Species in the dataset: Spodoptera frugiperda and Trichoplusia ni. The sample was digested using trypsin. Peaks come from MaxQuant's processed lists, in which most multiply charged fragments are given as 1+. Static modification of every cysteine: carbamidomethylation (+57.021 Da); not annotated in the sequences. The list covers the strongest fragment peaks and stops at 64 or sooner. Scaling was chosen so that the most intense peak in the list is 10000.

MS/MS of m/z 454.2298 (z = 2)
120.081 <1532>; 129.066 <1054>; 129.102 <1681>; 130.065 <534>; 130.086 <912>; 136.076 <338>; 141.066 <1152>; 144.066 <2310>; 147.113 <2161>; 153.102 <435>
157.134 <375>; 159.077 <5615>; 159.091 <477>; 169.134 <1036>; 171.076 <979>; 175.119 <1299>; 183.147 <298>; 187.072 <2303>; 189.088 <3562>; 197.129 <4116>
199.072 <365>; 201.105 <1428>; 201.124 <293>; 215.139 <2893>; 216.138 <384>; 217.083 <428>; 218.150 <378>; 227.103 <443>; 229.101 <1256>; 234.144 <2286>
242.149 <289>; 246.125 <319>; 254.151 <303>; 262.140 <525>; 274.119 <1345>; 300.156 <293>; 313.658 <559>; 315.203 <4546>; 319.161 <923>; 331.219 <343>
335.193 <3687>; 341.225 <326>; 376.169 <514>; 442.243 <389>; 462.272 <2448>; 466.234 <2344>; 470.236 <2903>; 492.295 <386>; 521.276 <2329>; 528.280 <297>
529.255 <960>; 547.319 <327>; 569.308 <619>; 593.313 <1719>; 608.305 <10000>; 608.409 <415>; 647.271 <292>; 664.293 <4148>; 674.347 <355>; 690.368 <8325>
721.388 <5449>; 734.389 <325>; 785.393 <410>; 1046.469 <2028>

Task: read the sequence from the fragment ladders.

The precursor ion (m/z 454.2298, charge 2+) has a neutral mass of 906.445 Da.

y series, read from the C-terminus, beginning at water plus a proton (19.018):
y1 147.113: +128.095 = K
y2 234.144: +87.031 = S
y3 335.193: +101.049 = T
y4 521.276: +186.083 = W
y5 608.305: +87.029 = S
y6 721.388: +113.083 = L/I
Intact peptide (MH+) less the final y ion: 186.06 = a gap (could be W, or A + D, or E + G, in either order)

b ions read from the N-terminal end; the starting point is a proton (1.007):
b(n) 187.072: +186.065 = a gap (could be W, or A + D, or E + G, in either order)
b(n) 300.156: +113.084 = L/I

These steps get as far as [gap 186.065]LSWTSK, leaving the gaps open. L is written for L/I.

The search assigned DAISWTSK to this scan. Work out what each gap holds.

186.065 = DA (calculated 186.064)
Whole peptide: calculated 906.445 Da, measured 906.445.

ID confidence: 0.99
Interpreted peaks: 147.113 = y1, 234.144 = y2, 335.193 = y3, 521.276 = y4, 608.305 = y5, 721.388 = y6, 187.072 = b2, 300.156 = b3, 129.102 = y1-H2O, 130.086 = y1-NH3, 159.077 = a2, 159.091 = W immonium